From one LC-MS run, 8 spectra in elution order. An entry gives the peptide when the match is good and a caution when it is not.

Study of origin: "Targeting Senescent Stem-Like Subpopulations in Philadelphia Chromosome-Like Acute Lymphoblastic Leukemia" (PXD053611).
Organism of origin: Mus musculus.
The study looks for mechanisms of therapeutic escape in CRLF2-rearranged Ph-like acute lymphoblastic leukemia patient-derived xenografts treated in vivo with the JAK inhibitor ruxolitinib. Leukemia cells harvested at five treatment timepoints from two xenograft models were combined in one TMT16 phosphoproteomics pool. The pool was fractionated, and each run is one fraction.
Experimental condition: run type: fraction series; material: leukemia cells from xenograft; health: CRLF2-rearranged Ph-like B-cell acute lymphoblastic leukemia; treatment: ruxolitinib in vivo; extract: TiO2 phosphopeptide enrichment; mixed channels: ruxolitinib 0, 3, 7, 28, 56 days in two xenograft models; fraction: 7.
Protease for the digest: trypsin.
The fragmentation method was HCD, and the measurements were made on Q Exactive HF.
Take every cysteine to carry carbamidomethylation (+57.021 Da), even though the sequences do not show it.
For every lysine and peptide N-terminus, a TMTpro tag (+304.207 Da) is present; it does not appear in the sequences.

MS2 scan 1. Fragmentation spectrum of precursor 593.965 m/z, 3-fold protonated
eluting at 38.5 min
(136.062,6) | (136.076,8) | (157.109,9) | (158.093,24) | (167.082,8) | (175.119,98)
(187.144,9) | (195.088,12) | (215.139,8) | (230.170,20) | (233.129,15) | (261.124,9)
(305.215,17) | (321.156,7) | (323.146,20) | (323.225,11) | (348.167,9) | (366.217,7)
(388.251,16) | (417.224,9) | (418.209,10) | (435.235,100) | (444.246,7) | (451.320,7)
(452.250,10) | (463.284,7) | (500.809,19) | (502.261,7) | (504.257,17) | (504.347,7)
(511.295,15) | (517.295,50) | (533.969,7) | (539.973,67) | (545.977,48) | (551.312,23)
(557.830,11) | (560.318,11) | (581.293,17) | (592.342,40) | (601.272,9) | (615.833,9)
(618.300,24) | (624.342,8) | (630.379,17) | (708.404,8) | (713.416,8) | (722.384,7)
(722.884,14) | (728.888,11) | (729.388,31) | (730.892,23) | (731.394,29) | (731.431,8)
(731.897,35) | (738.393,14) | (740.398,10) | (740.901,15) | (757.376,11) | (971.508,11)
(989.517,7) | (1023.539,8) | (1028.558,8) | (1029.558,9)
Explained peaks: 175.119 -> y(1) +R, 435.235 -> y(3) +PY, 452.250 -> b(1) +M[+15.9949], 581.293 -> b(2) +E, 157.109 -> y(1)-18, 158.093 -> y(1)-17, 321.156 -> y(2)-17, 417.224 -> y(3)-18, 418.209 -> y(3)-17, 504.257 -> y(4)-98, 618.300 -> y(5)-98, 444.246 -> y(7)-98^2, 551.312 -> y(9)-98^2, 615.833 -> y(10)-98^2, 517.295 -> b(2)-64, 630.379 -> b(3)-64, 731.431 -> b(4)-64, 624.342 -> b(8)-98^2, 136.076 -> Imm-Y, 305.215 -> intact tag
Candidates, best first:
1. M[+15.9949]EITIRNS[+79.9663]PYR 99%
Formula: C67[13C]7H124N19[15N]2O25PS
Monoisotopic mass: 1778.8711 Da

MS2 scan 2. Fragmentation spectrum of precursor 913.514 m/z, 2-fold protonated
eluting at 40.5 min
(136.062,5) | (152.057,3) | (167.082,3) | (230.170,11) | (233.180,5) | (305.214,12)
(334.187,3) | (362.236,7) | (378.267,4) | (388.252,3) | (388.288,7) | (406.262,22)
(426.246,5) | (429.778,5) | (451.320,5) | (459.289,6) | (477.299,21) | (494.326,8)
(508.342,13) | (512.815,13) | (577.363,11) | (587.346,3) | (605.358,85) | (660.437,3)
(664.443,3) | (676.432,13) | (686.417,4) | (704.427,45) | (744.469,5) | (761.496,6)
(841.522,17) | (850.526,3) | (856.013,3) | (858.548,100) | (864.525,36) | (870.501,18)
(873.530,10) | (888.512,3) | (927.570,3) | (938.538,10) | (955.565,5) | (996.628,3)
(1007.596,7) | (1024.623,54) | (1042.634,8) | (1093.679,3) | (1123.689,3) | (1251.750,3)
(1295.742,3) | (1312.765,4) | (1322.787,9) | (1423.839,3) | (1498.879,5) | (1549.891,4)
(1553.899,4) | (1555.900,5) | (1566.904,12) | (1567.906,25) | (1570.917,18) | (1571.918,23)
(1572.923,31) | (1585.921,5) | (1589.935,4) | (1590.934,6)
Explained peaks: 451.320 -> y(1) +K, 508.342 -> y(2) +G, 664.443 -> y(3) +R, 761.496 -> y(4) +P, 858.548 -> y(5) +P, 429.778 -> y(5)^2, 406.262 -> b(1) +T, 477.299 -> b(2) +A, 605.358 -> b(3) +Q, 704.427 -> b(4) +V, 744.469 -> y(4)-17, 841.522 -> y(5)-17, 927.570 -> y(6)-98, 1024.623 -> y(7)-98, 512.815 -> y(7)-98^2, 1123.689 -> y(8)-98, 1251.750 -> y(9)-98, 1322.787 -> y(10)-98, 459.289 -> b(2)-18, 587.346 -> b(3)-18, 686.417 -> b(4)-18, 870.501 -> b(6)-98, 378.267 -> a(1), 577.363 -> a(3), 676.432 -> a(4), 864.525 -> precursor-98^2, 305.214 -> intact tag
Candidates, best first:
1. TAQVPS[+79.9663]PPRGK 99%
Formula: C65[13C]14H135N18[15N]4O24P
Monoisotopic mass: 1825.0108 Da

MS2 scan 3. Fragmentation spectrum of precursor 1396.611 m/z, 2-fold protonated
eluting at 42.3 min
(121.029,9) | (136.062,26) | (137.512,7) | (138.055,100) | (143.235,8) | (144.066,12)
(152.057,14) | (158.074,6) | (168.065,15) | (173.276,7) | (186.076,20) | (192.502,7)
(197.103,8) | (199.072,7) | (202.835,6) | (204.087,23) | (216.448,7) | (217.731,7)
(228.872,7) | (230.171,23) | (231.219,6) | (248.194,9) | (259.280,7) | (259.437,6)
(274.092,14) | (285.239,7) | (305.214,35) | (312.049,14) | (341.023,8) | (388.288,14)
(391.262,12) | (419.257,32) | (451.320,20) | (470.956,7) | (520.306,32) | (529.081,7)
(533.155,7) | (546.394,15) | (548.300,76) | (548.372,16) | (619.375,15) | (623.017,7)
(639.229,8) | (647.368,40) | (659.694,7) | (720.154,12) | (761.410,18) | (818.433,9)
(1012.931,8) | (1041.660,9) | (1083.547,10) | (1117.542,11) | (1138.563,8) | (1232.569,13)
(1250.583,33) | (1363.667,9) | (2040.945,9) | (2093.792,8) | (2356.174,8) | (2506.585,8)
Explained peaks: 419.257 -> b(1) +N, 548.300 -> b(2) +E, 647.368 -> b(3) +V, 761.410 -> b(4) +N, 818.433 -> b(5) +G, 1250.583 -> b(9), 1363.667 -> b(10) +I, 1117.542 -> b(8)-18, 1232.569 -> b(9)-18, 1083.547 -> b(15)-98^2, 391.262 -> a(1), 520.306 -> a(2), 619.375 -> a(3), 305.214 -> intact tag
Candidates, best first:
1. NEVNGTSEDIKS[+79.9663]EGDTQS[+79.9663]N 65%
2. NEVNGTSEDIKS[+79.9663]EGDT[+79.9663]QSN 15%
3. NEVNGTSEDIKSEGDT[+79.9663]QS[+79.9663]N 5%
Too few site-determining ions to place the modification firmly.

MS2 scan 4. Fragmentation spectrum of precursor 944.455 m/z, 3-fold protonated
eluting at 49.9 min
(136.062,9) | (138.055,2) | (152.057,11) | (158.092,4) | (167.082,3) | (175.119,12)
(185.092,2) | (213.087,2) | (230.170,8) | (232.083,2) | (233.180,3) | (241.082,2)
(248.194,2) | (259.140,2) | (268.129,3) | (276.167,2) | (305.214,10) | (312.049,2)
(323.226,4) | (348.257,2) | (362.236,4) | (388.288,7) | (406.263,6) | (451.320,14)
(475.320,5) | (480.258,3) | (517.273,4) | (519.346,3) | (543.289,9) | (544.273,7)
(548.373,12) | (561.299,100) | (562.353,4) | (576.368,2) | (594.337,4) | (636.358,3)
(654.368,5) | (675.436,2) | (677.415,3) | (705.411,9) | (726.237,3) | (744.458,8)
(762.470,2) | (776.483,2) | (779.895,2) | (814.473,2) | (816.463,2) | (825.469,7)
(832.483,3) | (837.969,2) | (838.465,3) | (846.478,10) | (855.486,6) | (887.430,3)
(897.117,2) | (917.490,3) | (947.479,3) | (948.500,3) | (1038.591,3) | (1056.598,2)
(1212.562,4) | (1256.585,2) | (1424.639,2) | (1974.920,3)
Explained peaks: 175.119 -> y(1) +R, 276.167 -> y(2) +T, 561.299 -> y(5) +PST, 947.479 -> y(9), 406.263 -> b(1) +T, 519.346 -> b(2) +L, 576.368 -> b(3) +G, 705.411 -> b(4) +E, 917.490 -> b(6) +PD, 158.092 -> y(1)-17, 259.140 -> y(2)-17, 543.289 -> y(5)-18, 544.273 -> y(5)-17, 779.895 -> b(12)-98^2, 548.373 -> a(3), 677.415 -> a(4), 167.082 -> int(PS-18), 185.092 -> int(PS), 213.087 -> int(PD), 305.214 -> intact tag
Candidates, best first:
1. TLGEPDNNRSTS[+79.9663]VELTGDPSTTR 45%
2. TLGEPDNNRS[+79.9663]TSVELTGDPSTTR 30%
3. TLGEPDNNRST[+79.9663]SVELTGDPSTTR 15%
Too few site-determining ions to place the modification firmly.

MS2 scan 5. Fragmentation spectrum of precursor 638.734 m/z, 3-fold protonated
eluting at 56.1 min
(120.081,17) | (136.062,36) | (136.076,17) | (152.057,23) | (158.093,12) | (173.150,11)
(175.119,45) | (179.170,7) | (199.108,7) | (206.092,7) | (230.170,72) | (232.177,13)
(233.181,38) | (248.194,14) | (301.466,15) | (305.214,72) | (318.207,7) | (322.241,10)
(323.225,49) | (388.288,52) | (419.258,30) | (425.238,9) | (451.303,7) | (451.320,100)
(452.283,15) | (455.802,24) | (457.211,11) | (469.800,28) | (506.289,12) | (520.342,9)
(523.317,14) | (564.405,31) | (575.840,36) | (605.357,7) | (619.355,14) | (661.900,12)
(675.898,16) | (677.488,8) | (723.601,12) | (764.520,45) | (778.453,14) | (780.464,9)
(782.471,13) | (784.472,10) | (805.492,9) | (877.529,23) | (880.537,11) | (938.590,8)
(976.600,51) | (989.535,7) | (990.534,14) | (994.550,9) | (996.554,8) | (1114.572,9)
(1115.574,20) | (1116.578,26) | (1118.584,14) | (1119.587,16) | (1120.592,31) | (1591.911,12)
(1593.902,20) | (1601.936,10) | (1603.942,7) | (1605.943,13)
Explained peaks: 451.320 -> y(1) +K, 564.405 -> y(2) +L, 677.488 -> y(3) +L, 764.520 -> y(4) +S, 976.600 -> y(6) +PD, 419.258 -> b(1) +N, 506.289 -> b(2) +S, 938.590 -> b(3) +K, 469.800 -> b(3)^2, 575.840 -> b(5)^2 +PD, 619.355 -> b(6)^2 +S, 675.898 -> b(7)^2 +L, 305.214 -> intact tag
Candidates, best first:
1. NSKPDSLLK 99%
Formula: C67[13C]21H151N15[15N]6O24
Monoisotopic mass: 1913.1767 Da

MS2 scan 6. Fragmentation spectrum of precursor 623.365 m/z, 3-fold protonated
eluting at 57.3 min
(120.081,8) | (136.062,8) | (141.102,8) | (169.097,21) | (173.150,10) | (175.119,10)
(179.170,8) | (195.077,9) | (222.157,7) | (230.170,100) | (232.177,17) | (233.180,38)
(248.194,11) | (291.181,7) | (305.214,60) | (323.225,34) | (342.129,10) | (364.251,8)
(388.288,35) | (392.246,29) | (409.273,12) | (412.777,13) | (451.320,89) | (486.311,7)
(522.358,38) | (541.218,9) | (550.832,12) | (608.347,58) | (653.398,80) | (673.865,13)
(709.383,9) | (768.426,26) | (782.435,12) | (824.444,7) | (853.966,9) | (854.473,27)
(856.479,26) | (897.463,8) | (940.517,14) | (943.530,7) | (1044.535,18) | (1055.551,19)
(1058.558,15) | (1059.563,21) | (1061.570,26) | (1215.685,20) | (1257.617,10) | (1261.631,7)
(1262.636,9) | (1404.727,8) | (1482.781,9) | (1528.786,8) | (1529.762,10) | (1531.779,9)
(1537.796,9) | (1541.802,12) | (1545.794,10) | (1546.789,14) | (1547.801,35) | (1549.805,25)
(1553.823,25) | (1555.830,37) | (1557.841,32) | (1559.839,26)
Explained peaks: 451.320 -> y(1) +K, 522.358 -> y(2) +A, 653.398 -> y(3) +M, 782.435 -> y(4) +E, 897.463 -> y(5) +D, 1044.535 -> y(6) +F, 392.246 -> b(1) +S, 412.777 -> b(2)^2 +K, 486.311 -> b(3)^2 +F, 1215.685 -> b(5) +DE, 608.347 -> b(5)^2, 673.865 -> b(6)^2 +M, 709.383 -> b(7)^2 +A, 364.251 -> a(1), 824.444 -> int(KFDE), 120.081 -> Imm-F, 305.214 -> intact tag
Candidates, best first:
1. SKFDEMAK 99%
Formula: C65[13C]21H141N13[15N]6O23S
Monoisotopic mass: 1867.0695 Da

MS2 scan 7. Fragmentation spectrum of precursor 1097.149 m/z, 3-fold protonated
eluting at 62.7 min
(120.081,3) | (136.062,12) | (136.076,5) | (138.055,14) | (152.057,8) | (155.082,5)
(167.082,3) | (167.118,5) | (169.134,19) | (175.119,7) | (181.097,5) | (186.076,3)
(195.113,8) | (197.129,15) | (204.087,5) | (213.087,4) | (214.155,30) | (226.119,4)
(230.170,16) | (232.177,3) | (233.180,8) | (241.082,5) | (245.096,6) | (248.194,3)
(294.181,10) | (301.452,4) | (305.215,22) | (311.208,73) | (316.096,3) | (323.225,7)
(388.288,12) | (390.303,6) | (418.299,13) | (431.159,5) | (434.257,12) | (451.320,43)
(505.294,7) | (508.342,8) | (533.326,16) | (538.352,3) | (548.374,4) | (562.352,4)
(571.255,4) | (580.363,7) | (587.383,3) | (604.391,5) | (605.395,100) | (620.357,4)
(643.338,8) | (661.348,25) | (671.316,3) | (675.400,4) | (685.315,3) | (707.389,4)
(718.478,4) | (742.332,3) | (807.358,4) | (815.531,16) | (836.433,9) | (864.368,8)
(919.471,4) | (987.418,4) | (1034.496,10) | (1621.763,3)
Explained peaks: 451.320 -> y(1) +K, 508.342 -> y(2) +G, 605.395 -> y(3) +P, 718.478 -> y(4) +L, 815.531 -> y(5) +P, 418.299 -> b(1) +L, 533.326 -> b(2) +D, 620.357 -> b(3) +S, 707.389 -> b(4) +S, 836.433 -> b(5) +E, 587.383 -> y(3)-18, 919.471 -> b(6)-64, 1034.496 -> b(7)-64, 390.303 -> a(1), 136.076 -> Imm-Y, 305.215 -> intact tag
Candidates, best first:
1. LDSSEM[+15.9949]DHSENEDYTM[+15.9949]SS[+79.9663]PLPGK 60%
2. LDSSEM[+15.9949]DHSENEDYTM[+15.9949]S[+79.9663]SPLPGK 10%
3. LDSSEM[+15.9949]DHS[+79.9663]ENEDYTM[+15.9949]SSPLPGK 5%
4. LDSSEM[+15.9949]DHSENEDYT[+79.9663]M[+15.9949]SSPLPGK 5%
Too few site-determining ions to place the modification firmly.

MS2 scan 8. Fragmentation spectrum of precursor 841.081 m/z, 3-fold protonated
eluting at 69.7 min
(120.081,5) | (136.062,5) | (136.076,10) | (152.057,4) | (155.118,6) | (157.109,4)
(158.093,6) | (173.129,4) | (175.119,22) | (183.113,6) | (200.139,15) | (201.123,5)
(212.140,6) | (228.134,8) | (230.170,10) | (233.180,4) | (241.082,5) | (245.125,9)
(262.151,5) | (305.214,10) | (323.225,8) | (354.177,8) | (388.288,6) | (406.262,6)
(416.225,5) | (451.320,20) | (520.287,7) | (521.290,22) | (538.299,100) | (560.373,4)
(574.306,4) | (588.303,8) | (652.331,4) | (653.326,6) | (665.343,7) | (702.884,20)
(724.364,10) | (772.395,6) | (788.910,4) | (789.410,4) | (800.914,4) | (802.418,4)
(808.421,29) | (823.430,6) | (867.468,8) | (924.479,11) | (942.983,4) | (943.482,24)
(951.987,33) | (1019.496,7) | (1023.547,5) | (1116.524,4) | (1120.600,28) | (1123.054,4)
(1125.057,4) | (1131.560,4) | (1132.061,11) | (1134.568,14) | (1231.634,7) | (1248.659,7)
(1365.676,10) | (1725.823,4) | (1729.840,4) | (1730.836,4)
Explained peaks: 175.119 -> y(1) +R, 262.151 -> y(2) +S, 538.299 -> y(4) +YI, 653.326 -> y(5) +D, 724.364 -> y(6) +A, 823.430 -> y(7) +V, 924.479 -> y(8) +T, 1023.547 -> y(9) +V, 1120.600 -> y(10) +P, 1248.659 -> y(11) +Q, 702.884 -> y(12)^2 +R, 788.910 -> y(14)^2 +GD, 406.262 -> b(1) +T, 521.290 -> b(2) +D, 665.343 -> b(4) +GS, 157.109 -> y(1)-18, 158.093 -> y(1)-17, 245.125 -> y(2)-17, 520.287 -> y(4)-18, 1231.634 -> y(11)-17, 951.987 -> y(18)-98^2, 1019.496 -> b(8)-98, 588.303 -> b(9)-98^2, 652.331 -> b(10)-98^2, 800.914 -> b(13)-98^2, 943.482 -> b(16)-98^2, 808.421 -> precursor-98^3, 173.129 -> int(SI-28), 183.113 -> int(SI-18), 201.123 -> int(SI), 136.076 -> Imm-Y, 305.214 -> intact tag, 789.410 -> y(14)^2 13C
Candidates, best first:
1. TDGSIS[+79.9663]GDRQPVTVADYISR 95%
Formula: C97[13C]7H171N28[15N]2O40P
Monoisotopic mass: 2520.2182 Da